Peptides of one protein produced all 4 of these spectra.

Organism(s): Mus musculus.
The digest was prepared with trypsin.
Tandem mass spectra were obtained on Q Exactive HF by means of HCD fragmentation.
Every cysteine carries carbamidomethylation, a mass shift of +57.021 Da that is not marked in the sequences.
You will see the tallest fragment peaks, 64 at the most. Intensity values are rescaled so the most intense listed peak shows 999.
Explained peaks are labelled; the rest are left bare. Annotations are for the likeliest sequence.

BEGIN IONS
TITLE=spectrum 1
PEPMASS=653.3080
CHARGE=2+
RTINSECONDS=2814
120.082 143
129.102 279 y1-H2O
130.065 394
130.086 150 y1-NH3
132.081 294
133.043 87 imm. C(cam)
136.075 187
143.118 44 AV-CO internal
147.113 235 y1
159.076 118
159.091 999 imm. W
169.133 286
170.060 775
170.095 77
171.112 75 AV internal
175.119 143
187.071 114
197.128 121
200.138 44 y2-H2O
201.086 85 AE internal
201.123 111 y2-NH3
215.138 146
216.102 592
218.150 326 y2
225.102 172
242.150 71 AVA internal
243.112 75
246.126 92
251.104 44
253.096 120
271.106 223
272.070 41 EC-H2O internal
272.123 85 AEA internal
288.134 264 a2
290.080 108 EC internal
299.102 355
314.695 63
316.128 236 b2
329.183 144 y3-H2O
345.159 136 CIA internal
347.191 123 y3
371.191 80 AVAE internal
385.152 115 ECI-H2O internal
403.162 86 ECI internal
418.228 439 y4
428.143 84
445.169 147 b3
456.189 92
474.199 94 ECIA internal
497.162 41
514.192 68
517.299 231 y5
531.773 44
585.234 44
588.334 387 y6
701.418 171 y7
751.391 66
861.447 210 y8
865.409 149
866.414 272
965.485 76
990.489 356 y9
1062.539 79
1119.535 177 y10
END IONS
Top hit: WEECIAVAEAK (prob. 99%)

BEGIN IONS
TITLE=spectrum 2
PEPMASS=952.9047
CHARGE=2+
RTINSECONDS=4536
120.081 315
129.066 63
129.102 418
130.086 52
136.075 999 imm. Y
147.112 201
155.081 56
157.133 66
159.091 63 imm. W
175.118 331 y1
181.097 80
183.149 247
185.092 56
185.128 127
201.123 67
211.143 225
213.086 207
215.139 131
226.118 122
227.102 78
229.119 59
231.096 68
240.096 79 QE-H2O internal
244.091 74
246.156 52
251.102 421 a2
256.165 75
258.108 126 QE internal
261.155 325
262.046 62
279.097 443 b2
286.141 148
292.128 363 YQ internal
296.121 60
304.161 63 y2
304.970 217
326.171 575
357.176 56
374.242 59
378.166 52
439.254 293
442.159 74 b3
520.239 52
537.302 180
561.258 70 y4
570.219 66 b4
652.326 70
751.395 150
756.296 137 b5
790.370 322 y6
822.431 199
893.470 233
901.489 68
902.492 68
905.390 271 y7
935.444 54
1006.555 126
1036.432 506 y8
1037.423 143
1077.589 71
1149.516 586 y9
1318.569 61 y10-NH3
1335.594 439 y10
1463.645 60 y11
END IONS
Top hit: DYYQWLMDTQQEER (prob. 99%)

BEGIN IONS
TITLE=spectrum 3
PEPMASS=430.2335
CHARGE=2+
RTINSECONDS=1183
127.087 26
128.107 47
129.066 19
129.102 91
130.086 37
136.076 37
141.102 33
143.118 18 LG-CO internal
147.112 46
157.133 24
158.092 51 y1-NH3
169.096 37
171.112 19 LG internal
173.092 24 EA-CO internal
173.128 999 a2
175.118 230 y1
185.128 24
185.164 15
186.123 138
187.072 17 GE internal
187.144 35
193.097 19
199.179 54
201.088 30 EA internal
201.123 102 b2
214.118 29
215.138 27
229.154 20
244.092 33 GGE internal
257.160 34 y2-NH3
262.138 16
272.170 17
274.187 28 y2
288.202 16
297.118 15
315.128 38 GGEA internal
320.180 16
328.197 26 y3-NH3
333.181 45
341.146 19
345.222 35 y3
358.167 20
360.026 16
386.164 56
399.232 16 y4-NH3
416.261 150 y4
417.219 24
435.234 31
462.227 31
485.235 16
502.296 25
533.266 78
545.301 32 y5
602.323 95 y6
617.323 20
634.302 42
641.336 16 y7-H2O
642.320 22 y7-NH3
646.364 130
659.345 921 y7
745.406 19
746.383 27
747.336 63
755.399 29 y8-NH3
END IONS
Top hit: SLGGEAAVR (prob. 99%)

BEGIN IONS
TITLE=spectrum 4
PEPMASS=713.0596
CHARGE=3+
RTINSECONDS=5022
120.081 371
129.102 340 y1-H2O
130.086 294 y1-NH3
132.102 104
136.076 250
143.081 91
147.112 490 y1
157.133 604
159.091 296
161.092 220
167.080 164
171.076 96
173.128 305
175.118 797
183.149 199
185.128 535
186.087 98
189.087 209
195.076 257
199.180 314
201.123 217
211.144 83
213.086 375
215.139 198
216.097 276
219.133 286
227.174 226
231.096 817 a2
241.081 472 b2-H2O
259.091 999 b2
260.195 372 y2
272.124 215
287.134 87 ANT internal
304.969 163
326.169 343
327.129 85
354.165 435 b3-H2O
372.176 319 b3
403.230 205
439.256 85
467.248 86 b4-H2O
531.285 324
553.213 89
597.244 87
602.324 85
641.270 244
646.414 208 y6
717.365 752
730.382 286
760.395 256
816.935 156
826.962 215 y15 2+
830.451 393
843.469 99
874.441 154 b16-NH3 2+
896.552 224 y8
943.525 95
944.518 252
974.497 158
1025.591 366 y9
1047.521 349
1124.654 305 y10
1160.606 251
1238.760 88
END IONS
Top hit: EELLANTELVEHITTALIK (prob. 99%)

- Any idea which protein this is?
  Intraflagellar transport protein 172 homolog (Ift172, Q6VH22).